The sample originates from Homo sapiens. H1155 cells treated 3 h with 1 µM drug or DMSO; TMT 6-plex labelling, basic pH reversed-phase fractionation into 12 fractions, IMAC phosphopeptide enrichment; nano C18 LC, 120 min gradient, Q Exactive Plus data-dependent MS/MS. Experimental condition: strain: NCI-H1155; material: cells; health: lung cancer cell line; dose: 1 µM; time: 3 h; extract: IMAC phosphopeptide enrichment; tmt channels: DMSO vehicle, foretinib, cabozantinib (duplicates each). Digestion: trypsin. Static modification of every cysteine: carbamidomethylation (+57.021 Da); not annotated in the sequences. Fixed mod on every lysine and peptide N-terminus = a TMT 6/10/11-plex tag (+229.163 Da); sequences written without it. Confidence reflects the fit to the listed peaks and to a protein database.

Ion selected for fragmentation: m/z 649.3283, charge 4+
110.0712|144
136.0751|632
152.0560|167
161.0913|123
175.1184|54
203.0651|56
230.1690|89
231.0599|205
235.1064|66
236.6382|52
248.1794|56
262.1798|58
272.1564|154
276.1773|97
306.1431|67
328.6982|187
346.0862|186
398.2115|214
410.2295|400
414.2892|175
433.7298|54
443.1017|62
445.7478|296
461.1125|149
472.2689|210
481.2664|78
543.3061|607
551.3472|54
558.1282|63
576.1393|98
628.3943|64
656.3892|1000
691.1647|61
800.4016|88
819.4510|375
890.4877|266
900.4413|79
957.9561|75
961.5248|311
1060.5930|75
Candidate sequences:
1. LAHEDAECEKLMELYER | fairly confident
PTMs: only the fixed ones
Chemical formula: C106[13C]8H182N26[15N]2O36S2
Calculated mass: 2593.2922 Da
Precursor error: -3.1 ppm
Intensity explained: 24%
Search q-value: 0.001
Source protein: ATP-binding cassette sub-family F member 2 (ABCF2, Q9UG63)
Position in protein: 179-195
Species: Homo sapiens
What each peak is: 110.07 (Imm-H); 136.08 (Imm-Y); 175.12 (y1); 230.17 (whole tag); 276.18 (b3++); 398.21 (b5++); 414.29 (b2); 433.73 (b6++); 551.35 (b3); 800.40 (y10++); 900.44 (y12++); 957.96 (y13++)